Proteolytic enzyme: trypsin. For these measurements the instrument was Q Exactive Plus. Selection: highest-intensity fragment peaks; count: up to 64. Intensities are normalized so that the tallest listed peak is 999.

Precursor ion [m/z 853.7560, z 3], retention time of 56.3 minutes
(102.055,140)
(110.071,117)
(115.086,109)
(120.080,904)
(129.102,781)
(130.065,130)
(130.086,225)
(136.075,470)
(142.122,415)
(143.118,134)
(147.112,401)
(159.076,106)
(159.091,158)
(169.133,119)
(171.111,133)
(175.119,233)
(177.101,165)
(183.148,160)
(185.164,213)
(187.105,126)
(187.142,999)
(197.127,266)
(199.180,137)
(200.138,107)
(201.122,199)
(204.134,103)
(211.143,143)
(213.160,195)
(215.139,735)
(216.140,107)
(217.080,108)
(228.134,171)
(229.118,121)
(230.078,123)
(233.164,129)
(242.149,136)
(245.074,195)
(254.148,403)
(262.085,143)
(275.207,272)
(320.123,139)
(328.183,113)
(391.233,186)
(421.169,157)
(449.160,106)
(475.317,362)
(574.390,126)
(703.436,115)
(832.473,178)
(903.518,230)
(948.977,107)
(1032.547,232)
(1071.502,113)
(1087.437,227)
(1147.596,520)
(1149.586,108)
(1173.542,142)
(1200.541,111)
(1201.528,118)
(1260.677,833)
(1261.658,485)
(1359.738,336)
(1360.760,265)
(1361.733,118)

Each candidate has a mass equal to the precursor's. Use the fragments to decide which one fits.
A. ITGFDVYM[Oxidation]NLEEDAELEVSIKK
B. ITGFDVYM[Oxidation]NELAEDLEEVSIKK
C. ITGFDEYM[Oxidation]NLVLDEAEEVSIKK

Option C, ITGFDEYM[Oxidation]NLVLDEAEEVSIKK. The b and y ion matches total 7 for A, 8 for B and 15 for C.

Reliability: firm, 99%
Ion assignments:
102.06: E immonium
120.08: F immonium
129.10: y(1)-18
130.09: y(1)-17
136.08: Y immonium
147.11: y(1)
159.08: int(TG)
185.16: int(LV-28)
187.11: int(VS)
187.14: a(2)
197.13: b(2)-18
200.14: int(NL-28)
201.12: int(SI)
213.16: int(LV)
215.14: b(2)
217.08: int(DE-28)
228.13: int(NL)
229.12: int(LD)
245.07: int(DE)
254.15: b(3)-18
262.09: int(M[Oxidation]N)
275.21: y(2)
320.12: int(GFD)
421.17: int(TGFD)
475.32: y(4)
574.39: y(5)
703.44: y(6)
832.47: y(7)
903.52: y(8)
948.98: y(16)^2+
1032.55: y(9)
1087.44: b(9)
1147.60: y(10)
1200.54: b(10)
1260.68: y(11)
1359.74: y(12)